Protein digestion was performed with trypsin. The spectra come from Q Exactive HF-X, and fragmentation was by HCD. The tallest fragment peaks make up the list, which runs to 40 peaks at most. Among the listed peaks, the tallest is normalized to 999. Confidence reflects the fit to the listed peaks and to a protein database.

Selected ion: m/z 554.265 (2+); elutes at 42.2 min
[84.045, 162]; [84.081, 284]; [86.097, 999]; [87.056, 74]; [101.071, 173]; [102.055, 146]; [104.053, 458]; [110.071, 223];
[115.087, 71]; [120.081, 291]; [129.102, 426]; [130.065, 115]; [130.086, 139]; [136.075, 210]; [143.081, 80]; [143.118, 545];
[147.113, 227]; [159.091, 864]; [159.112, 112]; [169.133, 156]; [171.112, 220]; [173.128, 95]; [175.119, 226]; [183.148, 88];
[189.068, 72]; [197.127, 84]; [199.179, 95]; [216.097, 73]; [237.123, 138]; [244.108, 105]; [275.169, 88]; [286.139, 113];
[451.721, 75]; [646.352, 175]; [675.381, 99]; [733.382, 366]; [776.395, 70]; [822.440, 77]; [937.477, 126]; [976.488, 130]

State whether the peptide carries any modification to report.
No, none.

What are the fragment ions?
immonium K-NH3 84.08
immonium L/I 86.10
immonium M 104.05
y1-H2O 129.10
y1-NH3 130.09
int GL-CO 143.12
y1 147.11
immonium W 159.09
int GL 171.11
b2 189.07
int GW 244.11
y3 275.17
y10-NH3²⁺ 451.72
y8 646.35
y9 733.38
y11 976.49

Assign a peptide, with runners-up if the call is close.
#1 MGWSGSGGLGAK, 0.99